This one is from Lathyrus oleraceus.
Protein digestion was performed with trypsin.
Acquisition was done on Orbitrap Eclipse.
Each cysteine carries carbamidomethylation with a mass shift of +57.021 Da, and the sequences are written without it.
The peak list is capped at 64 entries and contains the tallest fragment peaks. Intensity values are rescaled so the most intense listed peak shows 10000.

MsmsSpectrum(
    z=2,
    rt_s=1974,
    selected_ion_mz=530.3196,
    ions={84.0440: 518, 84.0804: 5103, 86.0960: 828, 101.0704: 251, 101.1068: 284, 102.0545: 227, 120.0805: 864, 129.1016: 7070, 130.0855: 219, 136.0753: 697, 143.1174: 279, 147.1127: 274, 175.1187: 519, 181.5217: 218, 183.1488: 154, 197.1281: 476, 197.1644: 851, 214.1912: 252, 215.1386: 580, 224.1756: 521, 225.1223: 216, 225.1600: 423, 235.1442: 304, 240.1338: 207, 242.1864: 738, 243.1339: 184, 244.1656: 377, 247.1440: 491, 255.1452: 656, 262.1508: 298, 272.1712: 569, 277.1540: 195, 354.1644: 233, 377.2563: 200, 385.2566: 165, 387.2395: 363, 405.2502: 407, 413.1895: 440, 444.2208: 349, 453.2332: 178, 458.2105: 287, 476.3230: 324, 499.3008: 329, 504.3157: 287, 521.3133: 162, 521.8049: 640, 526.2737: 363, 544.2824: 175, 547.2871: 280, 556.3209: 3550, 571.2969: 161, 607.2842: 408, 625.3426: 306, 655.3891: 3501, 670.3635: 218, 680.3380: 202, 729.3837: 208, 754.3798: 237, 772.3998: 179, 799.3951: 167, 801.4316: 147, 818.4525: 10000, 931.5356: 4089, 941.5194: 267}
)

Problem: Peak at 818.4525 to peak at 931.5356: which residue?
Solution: The spacing of 113.0831 matches leucine or isoleucine (L/I), whose residue mass is 113.0841.

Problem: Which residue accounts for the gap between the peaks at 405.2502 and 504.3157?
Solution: With a residue mass of 99.0684, valine (V) matches the gap of 99.0655.

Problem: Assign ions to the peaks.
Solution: {"imm(K-NH3)": 84.08, "imm(L/I)": 86.10, "a1": 101.11, "imm(Y)": 136.08, "y1": 175.12, "a2": 214.19, "b2-H2O": 224.18, "b2-NH3": 225.16, "b2": 242.19, "y2-NH3": 255.15, "y2": 272.17, "internal-LY": 277.15, "a3": 377.26, "y3": 385.26, "b3-H2O": 387.24, "b3": 405.25, "a4": 476.32, "y4": 499.30, "b4": 504.32, "prec-H2O^2+": 521.31, "prec-NH3^2+": 521.80, "y5": 556.32, "y6": 655.39, "y7-NH3": 801.43, "y7": 818.45, "y8": 931.54}

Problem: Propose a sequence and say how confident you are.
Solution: KLYVGNIPR
Probability: 0.99
Alternatives: n/a

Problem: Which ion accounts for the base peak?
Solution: Identity of m/z 818.4525: y7 - the last 7 residues (YVGNIPR), charge 1+.